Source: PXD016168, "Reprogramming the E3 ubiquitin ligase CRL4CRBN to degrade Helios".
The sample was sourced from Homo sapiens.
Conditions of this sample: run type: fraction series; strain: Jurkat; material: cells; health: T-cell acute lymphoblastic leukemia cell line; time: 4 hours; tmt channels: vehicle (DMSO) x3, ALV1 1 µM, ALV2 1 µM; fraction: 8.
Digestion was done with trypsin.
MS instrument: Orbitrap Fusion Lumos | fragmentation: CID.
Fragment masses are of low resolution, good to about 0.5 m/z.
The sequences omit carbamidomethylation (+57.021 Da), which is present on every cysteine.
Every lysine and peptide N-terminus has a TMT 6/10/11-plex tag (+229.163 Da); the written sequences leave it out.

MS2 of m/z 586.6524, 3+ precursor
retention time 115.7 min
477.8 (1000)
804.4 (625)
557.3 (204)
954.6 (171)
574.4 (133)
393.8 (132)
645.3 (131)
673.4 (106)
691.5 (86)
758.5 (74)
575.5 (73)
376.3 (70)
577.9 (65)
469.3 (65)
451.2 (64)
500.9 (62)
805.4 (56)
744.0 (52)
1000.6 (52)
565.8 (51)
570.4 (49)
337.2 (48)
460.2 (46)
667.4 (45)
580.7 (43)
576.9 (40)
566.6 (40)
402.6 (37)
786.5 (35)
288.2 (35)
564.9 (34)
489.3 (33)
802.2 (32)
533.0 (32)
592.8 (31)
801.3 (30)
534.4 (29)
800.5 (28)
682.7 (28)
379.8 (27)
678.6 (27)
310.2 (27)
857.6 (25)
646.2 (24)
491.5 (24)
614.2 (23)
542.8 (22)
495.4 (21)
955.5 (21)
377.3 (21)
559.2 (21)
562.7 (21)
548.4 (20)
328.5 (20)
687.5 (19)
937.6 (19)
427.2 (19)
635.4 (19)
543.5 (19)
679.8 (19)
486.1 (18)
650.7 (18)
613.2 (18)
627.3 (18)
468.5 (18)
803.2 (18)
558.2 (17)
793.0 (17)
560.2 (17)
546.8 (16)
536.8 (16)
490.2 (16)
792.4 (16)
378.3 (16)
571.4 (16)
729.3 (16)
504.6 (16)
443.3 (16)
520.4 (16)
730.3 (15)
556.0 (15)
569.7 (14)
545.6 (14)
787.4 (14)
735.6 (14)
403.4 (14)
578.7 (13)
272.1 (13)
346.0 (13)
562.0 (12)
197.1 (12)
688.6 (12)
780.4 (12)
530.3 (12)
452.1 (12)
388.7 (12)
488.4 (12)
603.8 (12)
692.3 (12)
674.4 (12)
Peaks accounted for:
288.2  y2 +IR
460.2  y4 +GD
574.4  y5 +N
645.3  y6 +A
758.5  y7 +I
379.8  y7(2+)
857.6  y8 +V
954.6  y9 +P
477.8  y9(2+)
534.4  y10(2+) +I
577.9  y11(2+) +S
691.5  b4
804.4  b5 +I
1000.6  b7 +PV
673.4  b4-18
786.5  b5-18
557.3  b8(2+) or y5-17
646.2  y6 isotope
674.4  b4-18 isotope
692.3  b4 isotope
787.4  b5-18 isotope
805.4  b5 isotope
955.5  y9 isotope
Ranking:
- ENMSIPVIANGDIR: 99%
Modifications: only the fixed ones
Molecular formula: C72[13C]4H129N20[15N]O24S
Precursor mass error: +0.5 ppm
Protein's organism: Homo sapiens
Neutral mass: 1756.935 Da
Residues the ladder does not order: E1-M3, G11-D12, I13-R14